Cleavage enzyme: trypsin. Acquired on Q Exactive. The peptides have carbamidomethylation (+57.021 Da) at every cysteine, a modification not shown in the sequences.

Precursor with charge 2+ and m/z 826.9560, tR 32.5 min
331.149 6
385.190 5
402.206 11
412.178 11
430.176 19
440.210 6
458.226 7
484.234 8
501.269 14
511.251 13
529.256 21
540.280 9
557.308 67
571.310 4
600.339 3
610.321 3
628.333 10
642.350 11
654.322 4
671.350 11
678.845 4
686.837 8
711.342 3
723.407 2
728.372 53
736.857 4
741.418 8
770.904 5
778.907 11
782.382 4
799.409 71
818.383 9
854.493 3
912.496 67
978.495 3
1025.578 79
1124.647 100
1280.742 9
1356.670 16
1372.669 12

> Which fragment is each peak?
[(557.31, "y5"), (671.35, "y6 +N"), (728.37, "y7 +G"), (799.41, "y8 +A"), (912.50, "y9 +L"), (1025.58, "y10 +L"), (1124.65, "y11 +V"), (1280.74, "y13 +GV"), (628.33, "b7"), (741.42, "b8 +L"), (540.28, "y5-NH3"), (654.32, "y6-NH3"), (711.34, "y7-NH3"), (782.38, "y8-NH3"), (511.25, "b6-H2O"), (610.32, "b7-H2O"), (723.41, "b8-H2O"), (600.34, "a7")]

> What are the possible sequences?
- VASDGVVLLAGNPGQQK | very high